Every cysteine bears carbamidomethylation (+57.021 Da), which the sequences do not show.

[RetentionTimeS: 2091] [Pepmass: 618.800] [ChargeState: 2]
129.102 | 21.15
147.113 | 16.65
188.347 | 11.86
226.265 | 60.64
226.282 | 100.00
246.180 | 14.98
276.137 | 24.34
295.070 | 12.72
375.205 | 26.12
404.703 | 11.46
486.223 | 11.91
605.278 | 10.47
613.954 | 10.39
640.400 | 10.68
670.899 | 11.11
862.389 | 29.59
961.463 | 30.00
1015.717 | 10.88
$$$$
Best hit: M[Oxidation]KVWAEDDVK, probability 0.99
Modified residues: oxidation on M1; Calculated monoisotopic mass: 1235.5856 Da; Explained intensity: 41%; Bonds covered: 5 of 9; Taxon: Chlamydomonas reinhardtii; Neutral mass: 1235.585 Da
Peaks accounted for: y1-H2O = 129.102 | y1 = 147.113 | y2 = 246.180 | b2 = 276.137 | b3 = 375.205 | y5 = 605.278 | y7 = 862.389 | y8 = 961.463

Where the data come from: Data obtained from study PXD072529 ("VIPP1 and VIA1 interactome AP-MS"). Species in the dataset: Synechocystis sp. PCC 6803 and Chlamydomonas reinhardtii. Recorded for this sample: extract: co-immunoprecipitation eluate, in-gel trypsin digest. Proteins were subjected to digestion with trypsin. Fragmentation | HCD.